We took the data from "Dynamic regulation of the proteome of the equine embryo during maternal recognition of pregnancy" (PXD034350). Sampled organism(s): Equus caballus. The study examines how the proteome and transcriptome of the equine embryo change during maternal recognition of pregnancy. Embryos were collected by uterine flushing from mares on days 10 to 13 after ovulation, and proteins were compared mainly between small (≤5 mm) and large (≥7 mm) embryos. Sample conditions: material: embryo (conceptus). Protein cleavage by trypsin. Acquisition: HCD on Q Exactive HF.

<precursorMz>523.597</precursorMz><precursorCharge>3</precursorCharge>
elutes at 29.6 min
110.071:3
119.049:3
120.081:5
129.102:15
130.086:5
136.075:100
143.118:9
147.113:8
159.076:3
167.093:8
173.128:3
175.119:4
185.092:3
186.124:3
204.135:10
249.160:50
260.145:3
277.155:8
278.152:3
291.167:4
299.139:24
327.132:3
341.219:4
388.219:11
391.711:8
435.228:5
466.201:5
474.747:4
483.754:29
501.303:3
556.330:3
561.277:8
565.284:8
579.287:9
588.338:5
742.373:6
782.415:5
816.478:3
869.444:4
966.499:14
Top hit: YIYYPSH(cam)SLPSGK [90%]
Molecular formula: C74H105N17O21; Theoretical neutral mass: 1567.7671 Da; Explained intensity: 84%; Bonds covered: 11 of 12; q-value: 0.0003; Protein match: Amine oxidase (LOC100147151, F7CWC8); Protein positions: 381-393; Residues whose order the peaks leave open: Y1-I2
Peak identities:
110.071:3 H immonium
119.049:3 n/a
120.081:5 n/a
129.102:15 y1-H2O
130.086:5 y1-NH3
136.075:100 Y immonium
143.118:9 n/a
147.113:8 y1
159.076:3 n/a
167.093:8 n/a
173.128:3 n/a
175.119:4 n/a
185.092:3 internal PS
186.124:3 y2-H2O
204.135:10 y2
249.160:50 a2
260.145:3 n/a
277.155:8 b2
278.152:3 n/a
291.167:4 y3
299.139:24 internal YY-CO
327.132:3 internal YY
341.219:4 n/a
388.219:11 y4
391.711:8 y7^2+
435.228:5 y8^2+
466.201:5 internal PSH(cam)S
474.747:4 y9-H2O^2+
483.754:29 y9^2+
501.303:3 y5
556.330:3 n/a
561.277:8 n/a
565.284:8 y10^2+
579.287:9 internal PSH(cam)SL
588.338:5 y6
742.373:6 n/a
782.415:5 y7
816.478:3 n/a
869.444:4 y8
966.499:14 y9